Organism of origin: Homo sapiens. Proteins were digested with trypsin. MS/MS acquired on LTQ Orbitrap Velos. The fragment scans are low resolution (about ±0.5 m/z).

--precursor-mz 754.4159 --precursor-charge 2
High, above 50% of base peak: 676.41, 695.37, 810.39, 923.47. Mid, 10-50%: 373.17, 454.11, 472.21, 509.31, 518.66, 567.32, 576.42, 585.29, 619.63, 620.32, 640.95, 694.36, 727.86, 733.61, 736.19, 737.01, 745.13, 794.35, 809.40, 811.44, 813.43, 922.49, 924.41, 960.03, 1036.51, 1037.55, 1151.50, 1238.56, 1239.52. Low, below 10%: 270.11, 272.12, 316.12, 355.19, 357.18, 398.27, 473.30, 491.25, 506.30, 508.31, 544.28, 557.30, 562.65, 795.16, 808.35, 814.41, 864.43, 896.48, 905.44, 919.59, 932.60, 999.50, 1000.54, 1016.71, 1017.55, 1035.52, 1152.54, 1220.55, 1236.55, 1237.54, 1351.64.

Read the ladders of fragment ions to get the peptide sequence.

Given a precursor m/z of 754.4159 and a charge of 2+, the neutral mass equals 1506.817 Da.

y series (read from the C-terminus; start 19.018, water plus a proton):
y2 272.12: +253.10 = a gap, perhaps P + R
y3 373.17: +101.05 = T
y(n) 509.31: +136.14 = an unread stretch
y(n) 695.37: +186.06 = W
y(n) 810.39: +115.02 = D
y(n) 923.47: +113.08 = L/I
y(n) 1036.51: +113.04 = L/I
y(n) 1151.50: +114.99 = D
y(n) 1238.56: +87.06 = S
y(n) 1351.64: +113.08 = L/I
Step from the last y ion to MH+: 156.18 = a gap, perhaps R, or G + V

From a start of one proton (1.007), the b ions read from the N-terminal end:
b(n) 270.11: +269.10 = a gap, perhaps L/I + R
b(n) 357.18: +87.07 = S
b(n) 472.21: +115.03 = D
b(n) 585.29: +113.08 = L/I
b(n) 813.43: +228.14 = a gap, perhaps D + L/I, or E + V, or M + P, or N + N
b(n) 999.50: +186.07 = W
b(n) 1236.55: +237.05 = an unread stretch
Gap from the last b ion to MH+ - H2O: 253.26 = a gap, perhaps P + R

Putting the steps together: [156.18]LSDLLDW[136.14]T[253.10]. This is not a full sequence. L is written for L/I.

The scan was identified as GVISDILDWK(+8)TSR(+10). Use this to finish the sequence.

Gap 156.18 -> GV (156.090)
Gap 136.14 -> K(+8) (136.109)
Gap 253.10 -> SR(+10) (253.141)
Calculated mass 1506.816 Da; observed 1506.817 Da.

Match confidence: 99%
Peak identities: 270.11 = b3 | 272.12 = y2 | 355.19 = y3-H2O | 357.18 = b4 | 373.17 = y3 | 454.11 = b5-H2O | 472.21 = b5 | 473.30 = b5 isotope | 491.25 = y4-H2O | 509.31 = y4 | 557.30 = a6 | 567.32 = b6-H2O | 576.42 = y9++ | 585.29 = b6 | 619.63 = y10++ | 676.41 = y11++ | 695.37 = y5 | 745.13 = p-H2O++ | 810.39 = y6 | 811.44 = y6 isotope | 813.43 = b8 | 814.41 = b8 isotope | 905.44 = y7-H2O | 923.47 = y7 | 924.41 = y7 isotope | 999.50 = b9 | 1036.51 = y8 | 1037.55 = y8 isotope | 1151.50 = y9 | 1152.54 = y9 isotope | 1220.55 = y10-H2O | 1236.55 = b11 | 1238.56 = y10 | 1239.52 = y10 isotope | 1351.64 = y11